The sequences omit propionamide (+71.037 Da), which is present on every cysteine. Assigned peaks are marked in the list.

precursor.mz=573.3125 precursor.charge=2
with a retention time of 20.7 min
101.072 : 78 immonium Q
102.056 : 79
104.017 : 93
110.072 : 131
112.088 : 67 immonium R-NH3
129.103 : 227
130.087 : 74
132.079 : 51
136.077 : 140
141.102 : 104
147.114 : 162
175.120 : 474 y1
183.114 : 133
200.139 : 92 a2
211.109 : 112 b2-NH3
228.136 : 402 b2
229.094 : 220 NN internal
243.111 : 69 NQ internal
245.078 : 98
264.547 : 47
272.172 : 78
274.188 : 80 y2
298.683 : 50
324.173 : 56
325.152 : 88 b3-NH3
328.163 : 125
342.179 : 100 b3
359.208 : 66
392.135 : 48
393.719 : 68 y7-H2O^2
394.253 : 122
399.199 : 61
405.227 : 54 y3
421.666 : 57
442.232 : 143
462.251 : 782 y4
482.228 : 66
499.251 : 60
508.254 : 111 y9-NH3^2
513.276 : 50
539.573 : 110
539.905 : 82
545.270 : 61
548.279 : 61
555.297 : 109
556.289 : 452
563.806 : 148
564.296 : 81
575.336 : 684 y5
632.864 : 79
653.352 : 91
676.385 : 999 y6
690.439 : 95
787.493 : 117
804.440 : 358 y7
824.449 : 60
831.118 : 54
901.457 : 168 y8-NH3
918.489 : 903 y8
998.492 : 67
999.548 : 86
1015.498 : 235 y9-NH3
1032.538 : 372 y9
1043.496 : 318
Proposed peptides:
1. INNQTLGMVR 0.99
Mods: none; Theoretical neutral mass: 1144.6023 Da; Precursor error: +7.1 ppm; Share of listed intensity explained: 60%; Protein: Acetolactate synthase (SAMN02745219_01101, A0A1M6E5D1); Stretches of unproven order: none

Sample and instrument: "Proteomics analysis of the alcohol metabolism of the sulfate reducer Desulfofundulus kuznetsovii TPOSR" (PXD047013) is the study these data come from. The material is from Desulfofundulus sp. TPOSR. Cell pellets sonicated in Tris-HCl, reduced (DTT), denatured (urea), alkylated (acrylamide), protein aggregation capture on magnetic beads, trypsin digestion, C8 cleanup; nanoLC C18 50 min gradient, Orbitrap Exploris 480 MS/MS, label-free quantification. Conditions of this sample: strain: TPOSR (DSM 110707); genome: GCF_011393055.1; material: cells; treatment: lactate (20 mM) as electron donor; time: mid-exponential phase. Digestion: trypsin. The instrument in this experiment was Orbitrap Exploris 480; ions were fragmented by HCD.